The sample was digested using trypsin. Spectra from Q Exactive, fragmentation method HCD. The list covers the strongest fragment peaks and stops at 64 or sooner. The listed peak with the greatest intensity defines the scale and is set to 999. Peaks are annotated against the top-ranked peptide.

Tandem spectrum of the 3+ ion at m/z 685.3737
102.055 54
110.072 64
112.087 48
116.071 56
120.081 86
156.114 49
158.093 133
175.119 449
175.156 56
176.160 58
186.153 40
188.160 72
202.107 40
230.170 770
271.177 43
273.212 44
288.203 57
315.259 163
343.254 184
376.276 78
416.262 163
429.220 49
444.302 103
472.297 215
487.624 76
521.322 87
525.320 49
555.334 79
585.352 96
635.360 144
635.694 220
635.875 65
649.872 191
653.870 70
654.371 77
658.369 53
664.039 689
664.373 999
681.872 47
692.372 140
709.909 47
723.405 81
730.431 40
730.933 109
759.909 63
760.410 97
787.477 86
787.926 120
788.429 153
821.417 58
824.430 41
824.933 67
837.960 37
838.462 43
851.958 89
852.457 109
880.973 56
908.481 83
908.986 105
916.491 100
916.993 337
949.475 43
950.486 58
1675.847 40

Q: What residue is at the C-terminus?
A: That is arginine (R).

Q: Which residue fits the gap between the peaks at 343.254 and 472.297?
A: The interval measures 129.043 and matches glutamate (E), residue mass 129.043.

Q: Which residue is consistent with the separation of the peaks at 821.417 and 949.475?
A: The peaks are 128.058 apart, matching glutamine (Q) with residue mass 128.059.

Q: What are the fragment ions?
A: 102.055 Imm-E; 112.087 Imm-R-17; 120.081 Imm-F; 158.093 y1-17; 175.119 y1; 230.170 tag ion; 271.177 y2-17; 288.203 y2; 315.259 a1; 343.254 b1; 416.262 y3; 444.302 a2; 472.297 b2; 555.334 b3-64; 653.870 y8^2; 654.371 y8^2+i; 664.039 precursor-64^3; 664.373 precursor-64^3+i; 681.872 b7^2; 692.372 y5; 821.417 y6; 949.475 y7

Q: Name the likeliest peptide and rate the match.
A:
1) (+229.16)-LEM(+15.99)EK(+229.16)QEFEQLR: 99%

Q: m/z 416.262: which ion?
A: The ion y3 accounts for m/z 416.262: the last 3 residues (QLR), charge 1+.

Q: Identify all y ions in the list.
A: y1, y2, y3, y5, y6, y7 and y8.

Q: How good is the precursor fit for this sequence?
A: theoretical_mz=685.3713; error=+3.5 ppm.

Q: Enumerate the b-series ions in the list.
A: b1, b2 and b7.